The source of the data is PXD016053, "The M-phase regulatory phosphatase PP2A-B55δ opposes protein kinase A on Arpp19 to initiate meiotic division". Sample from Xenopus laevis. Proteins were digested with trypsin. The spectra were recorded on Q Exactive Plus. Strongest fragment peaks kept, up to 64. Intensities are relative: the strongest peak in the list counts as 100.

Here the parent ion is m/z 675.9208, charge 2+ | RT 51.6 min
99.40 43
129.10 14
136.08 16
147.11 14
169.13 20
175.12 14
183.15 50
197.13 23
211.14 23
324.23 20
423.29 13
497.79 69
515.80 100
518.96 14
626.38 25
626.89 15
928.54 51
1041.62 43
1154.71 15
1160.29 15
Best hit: VPILLQEQGIIK (0.90)
PTMs: none | Formula: C63H111N15O17 | Theoretical neutral mass: 1349.8282 Da | Mass error: -0.9 ppm | Matched intensity: 40% | Bond coverage: 5 of 11 | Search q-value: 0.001 | Measured neutral mass: 1349.827 Da
Peak labels:
- 129.10: y1-H2O
- 147.11: y1
- 169.13: a2
- 197.13: b2
- 324.23: int. PIL
- 423.29: b4
- 626.38: y11(2+)
- 928.54: y8
- 1041.62: y9
- 1154.71: y10